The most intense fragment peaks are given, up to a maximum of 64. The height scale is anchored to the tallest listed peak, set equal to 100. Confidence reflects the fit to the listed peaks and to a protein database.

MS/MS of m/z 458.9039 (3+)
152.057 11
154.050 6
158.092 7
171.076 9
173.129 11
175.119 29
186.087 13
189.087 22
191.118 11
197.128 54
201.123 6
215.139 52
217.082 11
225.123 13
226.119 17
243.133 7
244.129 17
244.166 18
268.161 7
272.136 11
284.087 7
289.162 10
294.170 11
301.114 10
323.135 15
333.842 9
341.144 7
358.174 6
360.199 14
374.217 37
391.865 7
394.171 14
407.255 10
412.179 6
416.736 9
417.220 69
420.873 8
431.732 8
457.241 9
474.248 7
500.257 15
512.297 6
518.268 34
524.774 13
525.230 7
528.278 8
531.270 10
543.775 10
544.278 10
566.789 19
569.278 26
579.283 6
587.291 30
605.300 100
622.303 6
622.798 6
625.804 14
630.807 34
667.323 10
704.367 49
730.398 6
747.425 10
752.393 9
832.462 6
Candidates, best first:
1) ELANDKVSTGANR 99%
Precursor mass error: -0.0 ppm
Residues whose order the peaks leave open: E1-L2
Identified fragments:
152.057 11 unknown
154.050 6 unknown
158.092 7 y1-NH3
171.076 9 internal ST-H2O
173.129 11 unknown
175.119 29 y1
186.087 13 internal AN
189.087 22 internal ST
191.118 11 unknown
197.128 54 unknown
201.123 6 unknown
215.139 52 a2
217.082 11 unknown
225.123 13 b2-H2O
226.119 17 unknown
243.133 7 b2
244.129 17 internal DK
244.166 18 unknown
268.161 7 unknown
272.136 11 y2-NH3
284.087 7 unknown
289.162 10 y2
294.170 11 unknown
301.114 10 internal AND
323.135 15 unknown
333.842 9 unknown
341.144 7 unknown
358.174 6 internal NDK
360.199 14 y3
374.217 37 unknown
391.865 7 unknown
394.171 14 unknown
407.255 10 unknown
412.179 6 unknown
416.736 9 y8 2+
417.220 69 y4
420.873 8 unknown
431.732 8 unknown
457.241 9 internal NDKV
474.248 7 y9 2+
500.257 15 y5-H2O
512.297 6 unknown
518.268 34 y5
524.774 13 unknown
525.230 7 b5-H2O
528.278 8 unknown
531.270 10 y10 2+
543.775 10 b11 2+
544.278 10 b11 2+ isotope
566.789 19 y11 2+
569.278 26 unknown
579.283 6 unknown
587.291 30 y6-H2O
605.300 100 y6
622.303 6 unknown
622.798 6 unknown
625.804 14 unknown
630.807 34 unknown
667.323 10 unknown
704.367 49 y7
730.398 6 unknown
747.425 10 unknown
752.393 9 b7-H2O
832.462 6 y8

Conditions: The study covers Alteromonas macleodii and Ruegeria pomeroyi DSS-3. Experimental condition: strain: DSS-3; material: cells; medium: glucose + acetate. Cleavage enzyme: trypsin. Spectra from Orbitrap Fusion.